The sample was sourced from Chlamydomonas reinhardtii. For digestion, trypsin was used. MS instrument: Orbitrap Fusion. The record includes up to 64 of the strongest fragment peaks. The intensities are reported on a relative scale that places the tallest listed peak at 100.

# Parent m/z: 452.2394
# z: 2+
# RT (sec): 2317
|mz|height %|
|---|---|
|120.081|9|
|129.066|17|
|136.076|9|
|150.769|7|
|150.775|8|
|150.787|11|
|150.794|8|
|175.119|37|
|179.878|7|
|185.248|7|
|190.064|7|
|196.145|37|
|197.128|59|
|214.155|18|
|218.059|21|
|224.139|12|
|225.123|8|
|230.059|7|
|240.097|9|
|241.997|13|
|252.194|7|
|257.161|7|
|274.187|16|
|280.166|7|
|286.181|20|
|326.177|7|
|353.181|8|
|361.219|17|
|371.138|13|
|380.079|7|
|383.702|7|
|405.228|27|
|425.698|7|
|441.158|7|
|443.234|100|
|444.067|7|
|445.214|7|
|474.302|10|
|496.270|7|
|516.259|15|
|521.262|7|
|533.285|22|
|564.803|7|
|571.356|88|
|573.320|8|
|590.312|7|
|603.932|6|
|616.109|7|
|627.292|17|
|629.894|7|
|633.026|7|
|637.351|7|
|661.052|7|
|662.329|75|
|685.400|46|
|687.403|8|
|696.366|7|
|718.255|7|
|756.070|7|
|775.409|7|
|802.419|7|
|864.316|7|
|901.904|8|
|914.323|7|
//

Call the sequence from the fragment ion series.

In neutral form, the 2+ precursor at m/z 452.2394 has a mass of 902.464 Da.

Here is the y series, read from the C-terminus and starting from water plus a proton (19.018):
y1 175.119: +156.101 = R
y2 274.187: +99.068 = V
y3 405.228: +131.041 = M
y4 533.285: +128.057 = Q
y5 662.329: +129.044 = E
y6 775.409: +113.080 = L/I
From the final y ion to the full peptide (MH+): 128.06 = Q

The sequence assigned to this spectrum is QIEQMVR, and its computed mass is 902.464 Da. Note that the steps do not separate L from I.

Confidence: 99%
Peak labels: 175.119 -> y1, 274.187 -> y2, 405.228 -> y3, 533.285 -> y4, 662.329 -> y5, 775.409 -> y6, 257.161 -> y2-NH3, 516.259 -> y4-NH3, 224.139 -> b2-H2O, 225.123 -> b2-NH3, 353.181 -> b3-H2O, 214.155 -> a2, 443.234 -> precursor-H2O++